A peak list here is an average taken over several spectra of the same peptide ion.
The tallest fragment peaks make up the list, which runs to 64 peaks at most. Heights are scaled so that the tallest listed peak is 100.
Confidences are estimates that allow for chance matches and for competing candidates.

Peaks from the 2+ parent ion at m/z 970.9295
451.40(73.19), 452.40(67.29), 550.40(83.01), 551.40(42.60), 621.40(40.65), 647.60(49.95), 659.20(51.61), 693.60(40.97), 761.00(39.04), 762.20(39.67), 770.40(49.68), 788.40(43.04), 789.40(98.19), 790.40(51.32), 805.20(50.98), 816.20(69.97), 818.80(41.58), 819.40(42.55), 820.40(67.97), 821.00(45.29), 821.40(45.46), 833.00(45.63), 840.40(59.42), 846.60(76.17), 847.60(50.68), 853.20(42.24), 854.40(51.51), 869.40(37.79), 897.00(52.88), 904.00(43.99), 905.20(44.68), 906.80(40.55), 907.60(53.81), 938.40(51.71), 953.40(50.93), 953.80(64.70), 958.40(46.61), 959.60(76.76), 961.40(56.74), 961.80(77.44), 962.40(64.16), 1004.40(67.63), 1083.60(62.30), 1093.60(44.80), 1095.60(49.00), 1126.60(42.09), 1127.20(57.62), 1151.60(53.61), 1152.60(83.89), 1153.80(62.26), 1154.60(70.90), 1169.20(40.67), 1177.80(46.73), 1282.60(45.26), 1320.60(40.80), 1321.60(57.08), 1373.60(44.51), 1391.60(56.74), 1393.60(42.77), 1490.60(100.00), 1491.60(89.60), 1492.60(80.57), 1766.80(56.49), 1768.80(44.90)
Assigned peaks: 451.40: y3 | 550.40: y4 | 621.40: y5 | 659.20: b6 | 770.40: b7-18 | 788.40: b7 | 789.40: y7 | 790.40: y7 13C | 846.60: y8 | 847.60: y8 13C | 961.80: prec-18^2 | 1095.60: b9 | 1152.60: b10 | 1282.60: y11 | 1320.60: b12 | 1391.60: b13 | 1490.60: b14 | 1491.60: b14 13C | 1766.80: b16
Proposed sequence: (+42.01)-SGDPEMEC(+57.02)FGPAAVYLR - very high, 99%
Mods: acetylation on the N-terminus and carbamidomethylation on C8 | Elemental formula: C84H125N21O28S2 | Monoisotopic mass: 1939.8444 Da | Cleavages seen: 8 of 16 | Residues the ladder does not order: S1-M6, C8-F9, P11-A12, Y15-L16

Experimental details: Biological source: Danio rerio. Fragmentation technique: CID. MS2 resolution: low (0.5 m/z tolerance).